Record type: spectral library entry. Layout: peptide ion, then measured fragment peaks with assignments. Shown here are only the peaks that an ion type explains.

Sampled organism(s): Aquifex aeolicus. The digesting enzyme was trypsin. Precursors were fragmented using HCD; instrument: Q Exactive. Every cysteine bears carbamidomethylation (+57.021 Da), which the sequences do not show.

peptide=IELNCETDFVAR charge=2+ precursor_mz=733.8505
-----
175.119 237 "y1"
215.139 698 "a2"
228.134 124 "int. LN"
243.134 1000 "b2"
246.155 164 "y2"
275.080 75 "int. NC"
345.225 97 "y3"
356.218 76 "b3"
357.177 50 "int. ELN"
470.255 51 "b4"
492.293 287 "y4"
499.221 101 "y8²⁺"
556.242 55 "y9²⁺"
607.316 176 "y5"
708.364 443 "y6"
819.405 80 "y7-H2O"
837.410 431 "y7"
979.436 48 "y8-H2O"
997.441 608 "y8"
1094.466 125 "y9-NH3"
1111.482 750 "y9"
1207.547 95 "y10-NH3"
1224.564 568 "y10"
1336.571 51 "y11-NH3"
1353.607 86 "y11"
-----
Confidence: near certain, 99%

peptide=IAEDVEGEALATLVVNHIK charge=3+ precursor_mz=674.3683
-----
157.134 672 "a2"
185.128 729 "b2"
201.087 169 "int. AE"
245.077 194 "int. ED"
258.108 134 "int. GEA"
314.171 117 "b3"
316.114 408 "int. AED"
344.144 159 "int. EDV"
397.255 154 "y3"
415.181 176 "int. AEDV"
429.198 153 "b4"
511.299 307 "y4"
610.367 515 "y5"
682.899 113 "y13²⁺"
709.436 736 "y6"
747.419 157 "y14²⁺"
822.519 394 "y7"
843.371 149 "b8"
914.409 303 "b9"
923.566 755 "y8"
994.603 1000 "y9"
1107.689 393 "y10"
1178.725 323 "y11"
1364.787 285 "y13"
1493.825 141 "y14"
-----
Confidence: near certain, 99%

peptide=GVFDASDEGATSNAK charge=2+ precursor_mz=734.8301
-----
157.097 222 "b2"
419.227 224 "y4"
520.275 262 "y5"
648.336 641 "y7"
777.383 292 "y8"
892.407 425 "y9"
979.438 1000 "y10"
1050.475 401 "y11"
1165.500 375 "y12"
-----
Confidence: near certain, 99%

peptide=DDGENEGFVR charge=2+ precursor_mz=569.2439
-----
159.077 98 "int. GE-CO"
175.119 375 "y1"
187.071 210 "int. GE"
203.066 259 "a2"
231.061 486 "b2"
244.092 58 "int. EN"
270.072 51 "b3-H2O"
274.187 214 "y2"
288.082 288 "b3"
301.114 54 "int. GEN"
417.126 59 "b4"
421.256 134 "y3"
478.277 820 "y4"
589.311 70 "y5-H2O"
607.321 361 "y5"
704.337 151 "y6-NH3"
721.362 1000 "y6"
850.403 163 "y7"
890.401 70 "y8-NH3"
907.426 582 "y8"
-----
Confidence: near certain, 99%

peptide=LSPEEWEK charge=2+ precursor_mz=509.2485
-----
173.128 399 "a2"
199.107 91 "int. PE-CO"
201.123 329 "b2"
227.102 106 "int. PE"
356.145 141 "int. PEE"
409.189 1000 "y6²⁺"
462.235 146 "y3"
542.221 113 "int. PEEW"
591.276 215 "y4"
720.320 307 "y5"
817.371 637 "y6"
-----
Confidence: near certain, 98%

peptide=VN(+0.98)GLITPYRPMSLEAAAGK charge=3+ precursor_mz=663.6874
-----
186.122 74 "y2-H2O"
201.123 330 "int. SL"
204.134 310 "y2"
215.103 80 "b2"
215.139 70 "int. IT"
258.144 145 "y3-NH3"
272.122 84 "b3"
275.171 280 "y3"
286.139 393 "int. N(+0.98)GL"
346.208 107 "y4"
399.224 153 "int. N(+0.98)GLI"
417.248 106 "y5"
695.860 686 "y13²⁺"
746.384 1000 "y14²⁺"
802.925 665 "y15²⁺"
887.980 253 "y17²⁺"
936.982 85 "y18-NH3²⁺"
945.491 820 "y18²⁺"
974.486 124 "y10"
1390.715 94 "y13"
-----
Confidence: near certain, 99%